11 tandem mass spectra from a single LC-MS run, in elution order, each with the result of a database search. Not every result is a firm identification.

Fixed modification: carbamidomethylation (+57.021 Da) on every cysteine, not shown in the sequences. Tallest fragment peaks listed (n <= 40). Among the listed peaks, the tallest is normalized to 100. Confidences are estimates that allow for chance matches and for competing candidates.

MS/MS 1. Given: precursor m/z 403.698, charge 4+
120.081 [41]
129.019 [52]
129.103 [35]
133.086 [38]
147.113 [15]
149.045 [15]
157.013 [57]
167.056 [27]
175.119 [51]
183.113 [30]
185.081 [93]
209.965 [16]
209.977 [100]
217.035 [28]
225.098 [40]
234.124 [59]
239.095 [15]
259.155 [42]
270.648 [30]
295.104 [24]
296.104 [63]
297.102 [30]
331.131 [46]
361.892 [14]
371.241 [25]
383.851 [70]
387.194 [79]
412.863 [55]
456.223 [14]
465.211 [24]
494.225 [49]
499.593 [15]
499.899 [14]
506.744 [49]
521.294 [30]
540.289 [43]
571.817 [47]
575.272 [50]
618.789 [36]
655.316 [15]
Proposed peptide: LNFSHGTAQDHLDR selected as M+1
Conf.: 0.50
Not ruled out: LNFSHGTAQDHIDR selected as M+1 (prob. 0.50)
I/L variants: identical fragment masses.
Fragment ions for the first candidate:
immonium F	120.081
y1	175.119
y4 2+	270.648
y10 3+	383.851
y11 3+	412.863
y13 3+	499.899
y9 2+	506.744
y4	540.289
y10 2+	575.272
y11 2+	618.789
y5	655.316

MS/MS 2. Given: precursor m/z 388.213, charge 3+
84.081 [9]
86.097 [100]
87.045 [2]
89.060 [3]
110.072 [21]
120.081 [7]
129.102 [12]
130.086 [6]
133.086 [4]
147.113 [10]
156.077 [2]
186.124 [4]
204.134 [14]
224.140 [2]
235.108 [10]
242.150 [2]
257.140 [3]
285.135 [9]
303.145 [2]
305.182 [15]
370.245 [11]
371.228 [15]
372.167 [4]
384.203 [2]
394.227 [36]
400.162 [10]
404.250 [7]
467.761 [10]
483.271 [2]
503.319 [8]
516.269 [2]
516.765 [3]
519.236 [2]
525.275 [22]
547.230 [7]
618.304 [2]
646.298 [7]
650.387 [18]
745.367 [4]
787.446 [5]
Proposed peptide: IN[+0.9840]FHFVVTGK
Conf.: 0.99
Not ruled out: none
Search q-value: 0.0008; Protein's organism: Cupriavidus necator
Fragment ions:
immonium K-NH3	84.081
immonium L/I	86.097
immonium H	110.072
immonium F	120.081
y1-H2O	129.102
y1-NH3	130.086
y1	147.113
y2-H2O	186.124
y2	204.134
int FH-CO	257.140
int FH	285.135
y3	305.182
int HFV	384.203
y7 2+	394.227
int N[+0.9840]FH	400.162
y4	404.250
y8 2+	467.761
int HFVV	483.271
y5	503.319
y9-H2O 2+	516.269
y9-NH3 2+	516.765
y9 2+	525.275
int N[+0.9840]FHF	547.230
y6	650.387
y7	787.446

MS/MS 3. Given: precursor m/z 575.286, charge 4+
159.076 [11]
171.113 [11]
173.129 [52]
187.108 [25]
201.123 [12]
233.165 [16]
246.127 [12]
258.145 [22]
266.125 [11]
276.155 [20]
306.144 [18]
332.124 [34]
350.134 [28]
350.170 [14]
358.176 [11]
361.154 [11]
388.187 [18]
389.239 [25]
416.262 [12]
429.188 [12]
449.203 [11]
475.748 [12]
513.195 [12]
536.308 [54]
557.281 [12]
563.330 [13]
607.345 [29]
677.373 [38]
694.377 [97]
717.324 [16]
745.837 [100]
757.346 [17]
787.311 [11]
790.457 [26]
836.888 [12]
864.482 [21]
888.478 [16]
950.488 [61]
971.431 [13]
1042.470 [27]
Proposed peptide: DSFVAALHHPDGGEGISAFLEK selected as M+1
Conf.: 0.90
Not ruled out: none
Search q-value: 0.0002; Protein's organism: Cupriavidus necator
Fragment ions:
int SA	159.076
int VA	171.113
int IS-CO	173.129
int IS	201.123
y2-H2O	258.145
y2	276.155
int SAF	306.144
b3-H2O	332.124
b3	350.134
y3	389.239
b4	449.203
int PDGGEG	513.195
y4	536.308
y5	607.345
y6	694.377
b14 2+	717.324
b15 2+	745.837
b17-H2O 2+	836.888
y8	864.482

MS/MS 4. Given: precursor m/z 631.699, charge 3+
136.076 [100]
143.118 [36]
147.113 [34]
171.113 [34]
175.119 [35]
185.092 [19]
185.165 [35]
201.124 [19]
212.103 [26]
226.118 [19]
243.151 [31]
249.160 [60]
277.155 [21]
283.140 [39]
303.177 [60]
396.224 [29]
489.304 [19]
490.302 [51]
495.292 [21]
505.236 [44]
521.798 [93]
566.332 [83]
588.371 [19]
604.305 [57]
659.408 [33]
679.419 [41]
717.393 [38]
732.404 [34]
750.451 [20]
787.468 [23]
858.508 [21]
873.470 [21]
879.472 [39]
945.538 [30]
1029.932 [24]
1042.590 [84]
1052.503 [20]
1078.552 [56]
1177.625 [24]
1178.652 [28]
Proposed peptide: PNAIVAIATPSAQAVVAATK
Conf.: 0.99
Not ruled out: none
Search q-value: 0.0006; Protein's organism: Cupriavidus necator
Fragment ions:
int VA-CO	143.118
y1	147.113
int VA	171.113
int PS	185.092
b2	212.103
b3	283.140
b4	396.224
y5	489.304
b5	495.292
y11 2+	521.798
b6	566.332
y6	588.371
y7	659.408
b7	679.419
b8	750.451
y8	787.468
y9	858.508
y10	945.538
y11	1042.590

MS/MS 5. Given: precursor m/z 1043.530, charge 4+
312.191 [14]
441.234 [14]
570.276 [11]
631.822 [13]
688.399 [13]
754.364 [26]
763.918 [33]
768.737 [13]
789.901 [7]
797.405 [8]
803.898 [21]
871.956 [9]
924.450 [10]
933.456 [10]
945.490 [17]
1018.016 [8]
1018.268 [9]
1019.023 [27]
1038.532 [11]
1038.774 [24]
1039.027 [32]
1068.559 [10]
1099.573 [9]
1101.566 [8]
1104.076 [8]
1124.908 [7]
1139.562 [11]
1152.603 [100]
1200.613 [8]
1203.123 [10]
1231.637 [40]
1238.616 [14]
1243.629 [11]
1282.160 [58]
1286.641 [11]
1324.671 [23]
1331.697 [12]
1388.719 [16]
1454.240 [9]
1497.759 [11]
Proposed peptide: TPLEENLALGHSMNVTGTPAVFFTDGTRIPGAADVATLER selected as M+2
Conf.: 0.98
Not ruled out: none
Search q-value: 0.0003; Protein's organism: Cupriavidus necator
Fragment ions:
b3	312.191
b4	441.234
b5	570.276
b12 2+	631.822
y6	688.399
b14 2+	754.364
y15 2+	763.918
y22 3+	768.737
b7	797.405
b15 2+	803.898
y17 2+	871.956
b18-H2O 2+	924.450
b18 2+	933.456
y19 2+	1019.023
precursor-NH3 4+	1038.774
precursor-NH3 4+ isotope	1039.027
y20 2+	1068.559
y11	1099.573
y21 2+	1104.076
y33 3+	1124.908
y22 2+	1152.603
y35 3+	1200.613
y23 2+	1203.123
y24 2+	1231.637
y36 3+	1243.629
y25 2+	1282.160
y37 3+	1286.641
y26 2+	1331.697
y27 2+	1388.719
y28 2+	1454.240
y29 2+	1497.759

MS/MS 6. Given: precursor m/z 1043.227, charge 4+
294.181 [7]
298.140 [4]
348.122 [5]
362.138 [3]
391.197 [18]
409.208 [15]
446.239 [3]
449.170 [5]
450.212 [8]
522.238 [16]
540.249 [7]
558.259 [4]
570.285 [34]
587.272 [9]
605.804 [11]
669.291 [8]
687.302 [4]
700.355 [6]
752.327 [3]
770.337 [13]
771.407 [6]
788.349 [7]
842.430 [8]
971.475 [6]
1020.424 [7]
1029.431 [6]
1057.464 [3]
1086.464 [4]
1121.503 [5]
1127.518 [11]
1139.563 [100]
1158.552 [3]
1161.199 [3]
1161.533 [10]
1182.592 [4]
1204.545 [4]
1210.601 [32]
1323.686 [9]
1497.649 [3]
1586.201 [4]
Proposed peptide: EPISMETPIGDDDDSHLGDFIEDTNTLAPAEAALHGSMR selected as M+2
Conf.: 0.90
Not ruled out: none
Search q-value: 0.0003
Fragment ions:
int PAE	298.140
int SME	348.122
int MET	362.138
b4-H2O	409.208
int SMET	449.170
y4	450.212
b5-H2O	540.249
b5	558.259
y11 2+	570.285
y5	587.272
y12 2+	605.804
b6-H2O	669.291
b6	687.302
y6	700.355
b7-H2O	770.337
b7	788.349
y8	842.430
y9	971.475
y30 3+	1057.464
b20 2+	1086.464
y32 3+	1127.518
y11	1139.563
y22 2+	1158.552
y33 3+	1161.199
y33 3+ isotope	1161.533
y12	1210.601
y13	1323.686

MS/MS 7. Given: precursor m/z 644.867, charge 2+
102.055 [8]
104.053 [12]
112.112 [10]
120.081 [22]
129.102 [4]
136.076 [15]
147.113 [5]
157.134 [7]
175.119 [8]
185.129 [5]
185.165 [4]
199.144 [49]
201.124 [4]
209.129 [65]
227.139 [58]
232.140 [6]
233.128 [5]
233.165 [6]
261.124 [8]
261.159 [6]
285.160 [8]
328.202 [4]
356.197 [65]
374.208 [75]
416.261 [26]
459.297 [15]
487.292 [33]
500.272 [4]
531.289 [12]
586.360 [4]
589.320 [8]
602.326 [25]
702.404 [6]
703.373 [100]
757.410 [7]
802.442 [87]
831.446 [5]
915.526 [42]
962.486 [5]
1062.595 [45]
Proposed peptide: [+26.0157]-ISFLVTADALGR
Conf.: 0.85
Not ruled out: none
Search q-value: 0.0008; Protein's organism: Cupriavidus necator
Fragment ions:
a1	112.112
immonium F	120.081
int AL-CO	157.134
y1	175.119
int AL	185.129
a2	199.144
int VT	201.124
b2-H2O	209.129
b2	227.139
y2	232.140
int FL-CO	233.165
int FL	261.159
y3-NH3	328.202
b3-H2O	356.197
b3	374.208
y4	416.261
a4	459.297
b4	487.292
y5	531.289
b5	586.360
y6	602.326
y7	703.373
y8	802.442
y9	915.526
y10	1062.595

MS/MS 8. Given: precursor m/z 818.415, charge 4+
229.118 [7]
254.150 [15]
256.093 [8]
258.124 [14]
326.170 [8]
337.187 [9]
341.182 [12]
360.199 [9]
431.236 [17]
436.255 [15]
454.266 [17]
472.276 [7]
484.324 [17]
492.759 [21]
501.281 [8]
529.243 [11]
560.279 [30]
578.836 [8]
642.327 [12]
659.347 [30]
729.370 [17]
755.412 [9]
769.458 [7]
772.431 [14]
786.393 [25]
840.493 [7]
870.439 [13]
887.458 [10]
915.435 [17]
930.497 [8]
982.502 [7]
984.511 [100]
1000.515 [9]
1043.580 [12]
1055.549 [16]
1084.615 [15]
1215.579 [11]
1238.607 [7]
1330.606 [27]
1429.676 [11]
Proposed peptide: ATVSLPCTAVLIDLDGTLVDCAPDIVEAANR selected as M+1
Conf.: 0.90
Not ruled out: none
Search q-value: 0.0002; Protein's organism: Cupriavidus necator
Fragment ions:
int ID	229.118
b3-H2O	254.150
int PDI	326.170
b4-H2O	341.182
y3	360.199
y4	431.236
b5-H2O	454.266
b5	472.276
y9 2+	492.759
int PCTAV	529.243
y5	560.279
int PCTAVL	642.327
y6	659.347
y7-NH3	755.412
y7	772.431
y8-NH3	870.439
y8	887.458
b10-H2O	982.502
y9	984.511
b10	1000.515
y10	1055.549
y11	1215.579
y12	1330.606
y13	1429.676

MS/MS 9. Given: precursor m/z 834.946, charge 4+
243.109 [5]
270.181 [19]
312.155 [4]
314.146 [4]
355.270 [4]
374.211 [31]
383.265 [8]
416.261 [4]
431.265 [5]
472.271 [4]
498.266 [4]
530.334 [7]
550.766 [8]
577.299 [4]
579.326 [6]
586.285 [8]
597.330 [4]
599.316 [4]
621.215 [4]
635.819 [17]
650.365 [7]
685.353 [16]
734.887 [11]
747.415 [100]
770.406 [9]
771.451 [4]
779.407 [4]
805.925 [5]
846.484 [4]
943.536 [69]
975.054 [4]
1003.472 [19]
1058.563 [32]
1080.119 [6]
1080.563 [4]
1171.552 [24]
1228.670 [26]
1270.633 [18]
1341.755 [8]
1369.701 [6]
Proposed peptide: VVALFGDDADPAVVVAAAANQLGIDPVPAYQLR selected as M+1
Conf.: 0.98
Not ruled out: none
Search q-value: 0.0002; Protein's organism: Cupriavidus necator
Fragment ions:
int NQ	243.109
b3	270.181
int DPV	312.155
int ANQ	314.146
a4	355.270
y6 2+	374.211
b4	383.265
y3	416.261
int VALF	431.265
y8 2+	472.271
b5	530.334
y4	579.326
y5	650.365
y6	747.415
y7	846.484
y8	943.536
b10	1003.472
y9	1058.563
y11	1228.670
b13	1270.633
y12	1341.755
b14	1369.701

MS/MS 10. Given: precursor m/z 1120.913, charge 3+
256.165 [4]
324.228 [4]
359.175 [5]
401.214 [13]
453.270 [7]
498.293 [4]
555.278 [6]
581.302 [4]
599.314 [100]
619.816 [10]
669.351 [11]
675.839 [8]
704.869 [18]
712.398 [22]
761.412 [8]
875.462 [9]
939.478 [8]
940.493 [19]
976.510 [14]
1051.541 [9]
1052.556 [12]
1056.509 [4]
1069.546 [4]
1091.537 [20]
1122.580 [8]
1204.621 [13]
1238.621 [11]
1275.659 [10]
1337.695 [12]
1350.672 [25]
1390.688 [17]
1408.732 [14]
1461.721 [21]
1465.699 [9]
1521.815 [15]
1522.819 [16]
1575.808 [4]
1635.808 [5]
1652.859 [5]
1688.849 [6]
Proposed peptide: ALALEPELLFLDEPTAGLDPMASDDYVALIR selected as M+2
Conf.: 0.90
Not ruled out: none
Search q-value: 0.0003; Protein's organism: Cupriavidus necator
Fragment ions:
b3	256.165
b5	498.293
y12 2+	675.839
y9	1051.541
y10	1122.580
y12	1350.672
y13	1465.699
y15	1635.808

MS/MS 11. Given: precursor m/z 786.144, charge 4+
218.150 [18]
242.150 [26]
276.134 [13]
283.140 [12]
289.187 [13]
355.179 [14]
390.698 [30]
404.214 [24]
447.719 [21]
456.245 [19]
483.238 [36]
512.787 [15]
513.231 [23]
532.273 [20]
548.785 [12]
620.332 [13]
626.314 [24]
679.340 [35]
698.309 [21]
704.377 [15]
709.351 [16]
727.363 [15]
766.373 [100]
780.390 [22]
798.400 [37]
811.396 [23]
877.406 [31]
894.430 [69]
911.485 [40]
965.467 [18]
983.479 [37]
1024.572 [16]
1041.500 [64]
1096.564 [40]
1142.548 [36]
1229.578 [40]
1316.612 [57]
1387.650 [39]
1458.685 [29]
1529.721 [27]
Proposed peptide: NAPAGSEAITALLQSSVAAASSTFQSFQDAAK selected as M+2
Conf.: 0.98
Not ruled out: none
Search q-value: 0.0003; Protein's organism: Cupriavidus necator
Fragment ions:
y2	218.150
int LQ	242.150
int FQ	276.134
b3	283.140
y3	289.187
y4	404.214
y8 2+	447.719
int PAGSEA	513.231
y5	532.273
y6	679.340
b8	698.309
y7	766.373
b9	811.396
y8-NH3	877.406
y8	894.430
b11-H2O	965.467
b11	983.479
y9	1041.500
b12	1096.564
y10	1142.548
y11	1229.578
y12	1316.612
y13	1387.650
y14	1458.685
y15	1529.721

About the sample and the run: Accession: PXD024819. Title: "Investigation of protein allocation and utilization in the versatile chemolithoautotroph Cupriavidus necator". In terms of species, the sample is from Cupriavidus necator H16. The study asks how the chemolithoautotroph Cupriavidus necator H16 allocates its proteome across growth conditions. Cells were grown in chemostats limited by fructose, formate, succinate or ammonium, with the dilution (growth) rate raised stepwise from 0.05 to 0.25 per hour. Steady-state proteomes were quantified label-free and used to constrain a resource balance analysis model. Proteolysis was carried out with trypsin. Acquisition: HCD on Q Exactive HF.